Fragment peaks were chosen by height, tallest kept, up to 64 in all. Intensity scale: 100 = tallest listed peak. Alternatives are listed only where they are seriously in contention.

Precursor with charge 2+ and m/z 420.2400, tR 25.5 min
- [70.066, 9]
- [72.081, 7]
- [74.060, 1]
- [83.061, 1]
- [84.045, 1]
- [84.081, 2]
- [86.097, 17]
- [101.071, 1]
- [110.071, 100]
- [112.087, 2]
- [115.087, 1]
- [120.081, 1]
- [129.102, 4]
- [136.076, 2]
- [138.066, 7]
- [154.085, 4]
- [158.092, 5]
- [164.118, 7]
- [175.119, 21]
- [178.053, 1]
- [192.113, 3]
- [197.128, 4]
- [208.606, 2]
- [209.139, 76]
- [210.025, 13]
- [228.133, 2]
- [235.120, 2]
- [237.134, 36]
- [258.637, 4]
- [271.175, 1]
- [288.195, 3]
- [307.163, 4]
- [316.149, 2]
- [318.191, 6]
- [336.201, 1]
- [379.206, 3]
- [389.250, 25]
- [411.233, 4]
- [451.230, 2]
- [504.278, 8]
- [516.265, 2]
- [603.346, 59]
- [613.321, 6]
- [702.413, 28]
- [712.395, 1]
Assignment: HVVDTLR
ID confidence: almost certain, 99%
Modified residues: none
Chemical formula: C36H62N12O11
Calculated mass: 838.4661 Da
Matched intensity: 82%
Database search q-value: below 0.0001
From protein: 4-hydroxy-3-methylbut-2-enyl diphosphate reductase (ispH, A0A9R0P5P7)
Species: Amycolatopsis mediterranei
Observed mass: 838.465 Da
Labelled peaks: [(110.071, "immonium H"), (209.139, "a2"), (603.346, "y5"), (237.134, "b2"), (702.413, "y6"), (389.250, "y3"), (175.119, "y1"), (86.097, "immonium L/I"), (504.278, "y4"), (72.081, "immonium V"), (318.191, "b3-18"), (158.092, "y1-17"), (411.233, "parent-18^2+"), (316.149, "int. VDT"), (112.087, "immonium R-17"), (451.230, "b4"), (74.060, "immonium T"), (336.201, "b3"), (271.175, "y2-17")]

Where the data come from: The biological material was derived from Amycolatopsis mediterranei S699. Recorded for this sample: material: cells. The digest was prepared with trypsin. Data were collected on Q Exactive.